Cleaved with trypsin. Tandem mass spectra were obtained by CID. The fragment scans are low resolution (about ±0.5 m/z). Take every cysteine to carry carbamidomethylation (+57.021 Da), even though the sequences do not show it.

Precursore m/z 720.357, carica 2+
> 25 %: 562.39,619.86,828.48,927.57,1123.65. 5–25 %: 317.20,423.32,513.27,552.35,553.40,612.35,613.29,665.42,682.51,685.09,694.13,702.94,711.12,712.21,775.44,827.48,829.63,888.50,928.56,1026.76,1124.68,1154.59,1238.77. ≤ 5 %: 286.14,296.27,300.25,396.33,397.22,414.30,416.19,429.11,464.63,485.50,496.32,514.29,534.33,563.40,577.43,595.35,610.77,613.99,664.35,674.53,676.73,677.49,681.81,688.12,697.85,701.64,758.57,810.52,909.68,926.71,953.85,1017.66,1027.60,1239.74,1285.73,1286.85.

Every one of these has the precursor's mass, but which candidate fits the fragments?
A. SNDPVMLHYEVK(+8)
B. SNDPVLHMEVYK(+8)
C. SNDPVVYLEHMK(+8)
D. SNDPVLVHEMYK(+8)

Answer: C (SNDPVVYLEHMK(+8)).

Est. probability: 0.99
Marked peaks:
y2: 286.14
b3-NH3: 300.25
b3: 317.20
b4-H2O: 396.33
b4-NH3: 397.22
b4: 414.30
y3: 423.32
b5-NH3: 496.32
b5: 513.27
b5 isotope: 514.29
y4-H2O: 534.33
y4: 552.35
y4 isotope: 553.40
y9^2+: 562.39
b6-NH3: 595.35
b6: 612.35
b6 isotope: 613.29
y10^2+: 619.86
y5: 665.42
b7: 775.44
y6-H2O: 810.52
y6: 828.48
y6 isotope: 829.63
b8: 888.50
y7: 927.57
y7 isotope: 928.56
b9: 1017.66
y8: 1026.76
y8 isotope: 1027.60
y9: 1123.65
y9 isotope: 1124.68
b10: 1154.59
y10: 1238.77
y10 isotope: 1239.74
b11: 1285.73
b11 isotope: 1286.85